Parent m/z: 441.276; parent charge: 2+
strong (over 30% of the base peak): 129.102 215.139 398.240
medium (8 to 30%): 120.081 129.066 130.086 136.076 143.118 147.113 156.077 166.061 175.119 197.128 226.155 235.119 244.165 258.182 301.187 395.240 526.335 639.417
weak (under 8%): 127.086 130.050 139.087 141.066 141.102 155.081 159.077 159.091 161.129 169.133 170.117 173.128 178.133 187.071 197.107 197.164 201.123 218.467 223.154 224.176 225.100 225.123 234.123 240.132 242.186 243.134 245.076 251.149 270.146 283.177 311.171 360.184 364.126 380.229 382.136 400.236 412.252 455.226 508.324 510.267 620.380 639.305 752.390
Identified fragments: y_1 = 147.11, y_2 = 244.17, y_3 = 301.19, y_4 = 398.24, y_5 = 526.34, y_6 = 639.42, b_2 = 243.13, y_1-18 = 129.10, y_1-17 = 130.09, y_2-18 = 226.16, y_3-18 = 283.18, y_4-18 = 380.23, b_2-18 = 225.12, b_6-18 = 620.38, a_2 = 215.14
Top candidate: EIIKPGPK
Confidence: tentative
Lower-ranked matches: EILKPGPK - tentative
Precursor neutral mass: 880.537 Da

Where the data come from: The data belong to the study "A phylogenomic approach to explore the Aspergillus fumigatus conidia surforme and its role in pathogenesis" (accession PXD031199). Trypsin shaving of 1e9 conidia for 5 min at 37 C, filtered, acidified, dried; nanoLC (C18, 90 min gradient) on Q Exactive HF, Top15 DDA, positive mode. The sample: material: conidial surface peptides (trypsin shaving); medium: potato dextrose agar. Digestion was done with trypsin. Analysis was carried out on Q Exactive HF.